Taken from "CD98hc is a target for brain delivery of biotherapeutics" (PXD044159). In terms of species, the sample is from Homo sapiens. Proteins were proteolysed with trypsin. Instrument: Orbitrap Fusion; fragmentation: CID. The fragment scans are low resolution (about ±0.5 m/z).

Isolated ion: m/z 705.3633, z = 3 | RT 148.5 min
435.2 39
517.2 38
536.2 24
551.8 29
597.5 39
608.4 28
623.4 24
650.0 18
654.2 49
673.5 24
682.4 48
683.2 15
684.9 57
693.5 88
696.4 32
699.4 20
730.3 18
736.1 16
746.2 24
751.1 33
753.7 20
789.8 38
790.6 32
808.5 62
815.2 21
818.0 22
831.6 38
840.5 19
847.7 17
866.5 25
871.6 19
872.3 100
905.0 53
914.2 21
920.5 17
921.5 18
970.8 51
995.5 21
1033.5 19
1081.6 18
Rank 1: (tmt)-LTQGC(cam)MLC(cam)LGQSTFLR
Confidence: secure
Modifications: a TMT 6/10/11-plex tag on the N-terminus, carbamidomethylation on C5 and carbamidomethylation on C8
Error: -0.2 ppm
Bond coverage: 10 of 15
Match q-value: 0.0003
Protein: Pleckstrin homology-like domain family B member 1 (PHLDB1, Q86UU1)
Residues whose order the peaks leave open: L1-M6
Peaks accounted for: 808.5 is y7, 905.0 is b14-H2O^2+, 970.8 is b15^2+, 654.2 is b9^2+, 682.4 is b10^2+, 435.2 is y3, 597.5 is b8^2+, 831.6 is b13-H2O^2+, 789.8 is b12^2+, 751.1 is y6, 673.5 is b10-H2O^2+, 623.4 is y5, 536.2 is y4, 914.2 is b14^2+, 699.4 is parent-H2O^3+, 840.5 is b13^2+, 1033.5 is b7, 921.5 is y8, 1081.6 is y9, 920.5 is b6